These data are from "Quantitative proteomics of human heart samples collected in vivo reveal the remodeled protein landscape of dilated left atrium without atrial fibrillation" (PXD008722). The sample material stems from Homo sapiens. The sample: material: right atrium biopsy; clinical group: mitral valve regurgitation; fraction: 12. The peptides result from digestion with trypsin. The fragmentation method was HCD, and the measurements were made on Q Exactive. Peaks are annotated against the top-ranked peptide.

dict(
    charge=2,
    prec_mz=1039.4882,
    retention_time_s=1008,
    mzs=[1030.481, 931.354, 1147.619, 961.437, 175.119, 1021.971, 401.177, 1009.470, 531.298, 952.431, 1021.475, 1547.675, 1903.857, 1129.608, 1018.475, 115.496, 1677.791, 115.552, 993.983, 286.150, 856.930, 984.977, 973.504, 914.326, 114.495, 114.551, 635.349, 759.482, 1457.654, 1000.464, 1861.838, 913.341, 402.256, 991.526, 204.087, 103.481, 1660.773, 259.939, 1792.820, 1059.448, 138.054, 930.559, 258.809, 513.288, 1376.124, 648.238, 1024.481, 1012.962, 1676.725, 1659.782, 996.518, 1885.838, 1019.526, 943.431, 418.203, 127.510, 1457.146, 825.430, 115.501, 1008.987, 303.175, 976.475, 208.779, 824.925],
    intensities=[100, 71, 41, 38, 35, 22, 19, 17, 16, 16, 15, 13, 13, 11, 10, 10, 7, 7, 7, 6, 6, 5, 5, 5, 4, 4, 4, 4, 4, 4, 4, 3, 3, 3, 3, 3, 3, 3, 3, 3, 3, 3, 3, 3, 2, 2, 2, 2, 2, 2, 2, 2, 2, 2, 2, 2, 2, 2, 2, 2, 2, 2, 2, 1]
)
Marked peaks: 175.119 (y1 +R), 402.256 (y3 +AR), 531.298 (y4 +E), 1019.526 (y8), 1147.619 (y9 +K), 1677.791 (y14), 1792.820 (y15 +D), 961.437 (y16^2 +E), 286.150 (b2 +RE), 401.177 (b3 +D), 648.238 (b5 +C[Carbamidomethyl]S), 931.354 (b8 +PAD), 1059.448 (b9 +K), 1547.675 (b13), 1676.725 (b14 +E), 1903.857 (b16 +AR), 952.431 (b16^2), 513.288 (y4-H2O), 1129.608 (y9-H2O), 1659.782 (y14-H2O), 1660.773 (y14-NH3), 913.341 (b8-H2O), 914.326 (b8-NH3), 1885.838 (b16-H2O), 943.431 (b16-H2O^2), 1030.481 (p-H2O^2)
Call: REDC[Carbamidomethyl]SPADKPYIDEARR
Posterior probability: 99%
PTMs: carbamidomethylation on C4; Molecular formula: C85H136N28O31S; Monoisotopic mass: 2076.9647 Da; Error: -1.4 ppm; Matched intensity: 71%; Bond coverage: 9 of 16; Source protein: Carboxymethylenebutenolidase homolog (CMBL, Q96DG6); Position in protein: 219-235; Organism: Homo sapiens